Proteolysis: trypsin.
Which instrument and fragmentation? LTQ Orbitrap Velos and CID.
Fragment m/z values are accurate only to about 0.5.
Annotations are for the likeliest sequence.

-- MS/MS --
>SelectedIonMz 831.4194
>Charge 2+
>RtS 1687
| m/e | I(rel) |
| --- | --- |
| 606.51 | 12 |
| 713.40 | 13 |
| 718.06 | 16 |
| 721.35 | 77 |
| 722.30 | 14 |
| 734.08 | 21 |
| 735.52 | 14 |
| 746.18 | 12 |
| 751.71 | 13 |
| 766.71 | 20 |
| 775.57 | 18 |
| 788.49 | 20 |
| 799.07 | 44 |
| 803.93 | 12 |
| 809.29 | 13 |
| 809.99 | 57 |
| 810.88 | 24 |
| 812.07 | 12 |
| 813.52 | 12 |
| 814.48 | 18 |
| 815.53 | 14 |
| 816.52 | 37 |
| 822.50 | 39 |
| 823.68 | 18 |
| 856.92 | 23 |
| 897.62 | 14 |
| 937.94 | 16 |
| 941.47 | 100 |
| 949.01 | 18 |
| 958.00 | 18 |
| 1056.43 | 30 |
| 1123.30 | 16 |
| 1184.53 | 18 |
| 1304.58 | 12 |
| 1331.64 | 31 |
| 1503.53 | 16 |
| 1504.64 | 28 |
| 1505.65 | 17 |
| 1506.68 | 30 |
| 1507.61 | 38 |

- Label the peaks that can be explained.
  713.40 [y4]; 721.35 [b4]; 722.30 [b4 isotope]; 822.50 [precursor-18^2+]; 941.47 [y5]; 1056.43 [y6]; 1184.53 [y7]; 1331.64 [y8]

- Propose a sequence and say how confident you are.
  (+229.16)-TFQDC(+125.05)YSSK(+229.16)
Certainty: firm, 99%

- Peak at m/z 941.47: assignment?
  m/z 941.47: y5, the last 5 residues (CYSSK), charge 1+.

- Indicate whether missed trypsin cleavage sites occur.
  It has none.

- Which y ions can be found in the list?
  y4, y5, y6, y7 and y8.

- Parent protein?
  Enoyl-CoA hydratase, mitochondrial (Echs1, Q8BH95), residues 107 to 115; the same sequence is also encoded elsewhere (other genes: 1).